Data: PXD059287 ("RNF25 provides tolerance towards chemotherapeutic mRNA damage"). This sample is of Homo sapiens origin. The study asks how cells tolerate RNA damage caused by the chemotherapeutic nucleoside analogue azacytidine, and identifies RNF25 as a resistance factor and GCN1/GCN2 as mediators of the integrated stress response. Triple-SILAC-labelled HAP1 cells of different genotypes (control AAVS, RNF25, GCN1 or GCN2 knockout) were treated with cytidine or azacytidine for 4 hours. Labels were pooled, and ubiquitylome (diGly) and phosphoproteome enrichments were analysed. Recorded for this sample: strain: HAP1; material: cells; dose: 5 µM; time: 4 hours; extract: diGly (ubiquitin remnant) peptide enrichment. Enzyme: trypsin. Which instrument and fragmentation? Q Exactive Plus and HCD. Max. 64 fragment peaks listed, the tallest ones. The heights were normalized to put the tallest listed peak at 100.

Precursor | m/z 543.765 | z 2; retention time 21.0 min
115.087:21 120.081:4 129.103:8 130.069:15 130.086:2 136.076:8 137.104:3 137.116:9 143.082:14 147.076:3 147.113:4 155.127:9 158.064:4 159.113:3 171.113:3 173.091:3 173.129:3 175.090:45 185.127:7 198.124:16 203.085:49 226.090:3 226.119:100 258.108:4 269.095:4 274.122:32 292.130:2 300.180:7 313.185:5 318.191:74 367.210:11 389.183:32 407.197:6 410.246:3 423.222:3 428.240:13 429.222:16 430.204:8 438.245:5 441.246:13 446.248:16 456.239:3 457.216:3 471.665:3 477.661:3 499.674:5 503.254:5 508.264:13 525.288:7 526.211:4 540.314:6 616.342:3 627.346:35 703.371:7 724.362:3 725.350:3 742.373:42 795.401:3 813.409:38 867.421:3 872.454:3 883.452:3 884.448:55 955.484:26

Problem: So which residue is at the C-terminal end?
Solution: Arginine, symbol R.

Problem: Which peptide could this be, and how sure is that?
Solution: MAAADSVQQR[+10.0083]
Posterior probability: 99%
Runners-up: none found

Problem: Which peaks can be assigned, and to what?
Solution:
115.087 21 internal AA-CO
120.081 4 ?
129.103 8 ?
130.069 15 ?
130.086 2 ?
136.076 8 ?
137.104 3 ?
137.116 9 ?
143.082 14 internal AA
147.076 3 ?
147.113 4 ?
155.127 9 ?
158.064 4 ?
159.113 3 ?
171.113 3 ?
173.091 3 ?
173.129 3 ?
175.090 45 a2
185.127 7 y1
198.124 16 ?
203.085 49 b2
226.090 3 ?
226.119 100 ?
258.108 4 internal AAD
269.095 4 ?
274.122 32 b3
292.130 2 ?
300.180 7 ?
313.185 5 y2
318.191 74 ?
367.210 11 ?
389.183 32 ?
407.197 6 ?
410.246 3 ?
423.222 3 ?
428.240 13 ?
429.222 16 ?
430.204 8 ?
438.245 5 ?
441.246 13 y3
446.248 16 ?
456.239 3 ?
457.216 3 ?
471.665 3 ?
477.661 3 ?
499.674 5 ?
503.254 5 ?
508.264 13 ?
525.288 7 ?
526.211 4 ?
540.314 6 y4
616.342 3 ?
627.346 35 y5
703.371 7 ?
724.362 3 y6-H2O
725.350 3 y6-NH3
742.373 42 y6
795.401 3 y7-H2O
813.409 38 y7
867.421 3 y8-NH3
872.454 3 ?
883.452 3 ?
884.448 55 y8
955.484 26 y9

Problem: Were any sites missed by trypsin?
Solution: It has none.